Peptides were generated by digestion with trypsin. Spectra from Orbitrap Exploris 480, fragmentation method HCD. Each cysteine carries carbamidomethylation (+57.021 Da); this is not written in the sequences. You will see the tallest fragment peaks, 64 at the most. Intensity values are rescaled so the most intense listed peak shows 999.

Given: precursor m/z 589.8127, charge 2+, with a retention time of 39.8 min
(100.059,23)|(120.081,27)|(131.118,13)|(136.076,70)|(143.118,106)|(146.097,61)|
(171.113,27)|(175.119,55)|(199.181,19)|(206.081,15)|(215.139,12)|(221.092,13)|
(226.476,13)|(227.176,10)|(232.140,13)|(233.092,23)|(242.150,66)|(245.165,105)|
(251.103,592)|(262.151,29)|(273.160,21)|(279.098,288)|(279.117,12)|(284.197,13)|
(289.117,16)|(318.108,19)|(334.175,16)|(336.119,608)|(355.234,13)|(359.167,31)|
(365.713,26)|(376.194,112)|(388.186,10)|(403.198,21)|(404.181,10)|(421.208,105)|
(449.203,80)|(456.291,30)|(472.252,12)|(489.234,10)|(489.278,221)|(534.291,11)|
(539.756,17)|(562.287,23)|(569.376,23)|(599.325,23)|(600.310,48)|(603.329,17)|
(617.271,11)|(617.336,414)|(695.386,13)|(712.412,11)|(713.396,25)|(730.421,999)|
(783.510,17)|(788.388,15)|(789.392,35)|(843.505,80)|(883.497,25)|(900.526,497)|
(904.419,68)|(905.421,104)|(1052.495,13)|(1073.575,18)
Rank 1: DYGILQINSR
Estimated confidence: secure
Modifications: none | Theoretical neutral mass: 1177.6091 Da | Mass error: +1.5 ppm | Backbone bonds with an ion: 8 of 9 | Protein match: Lysozyme C (LYZ, P00698) | Observed mass: 1177.611 Da
Assigned peaks: 730.421 y6, 336.119 b3, 251.103 a2, 900.526 y8, 617.336 y5, 279.098 b2, 489.278 y4, 376.194 y3, 143.118 int(GI-CO), 421.208 a4, 449.203 b4, 843.505 y7, 136.076 imm Y, 242.150 int(LQ), 175.119 y1, 600.310 y5-NH3, 359.167 y3-NH3, 262.151 y2, 171.113 int(GI), 365.713 y6 2+, 883.497 y8-NH3, 713.396 y6-NH3, 562.287 b5, 599.325 y5-H2O, 318.108 b3-H2O, 199.181 int(IL-CO), 334.175 int(YGI), 284.197 int(GIL), 355.234 int(ILQ), 221.092 int(YG), 472.252 y4-NH3, 712.412 y6-H2O, 534.291 a5, 227.176 int(IL)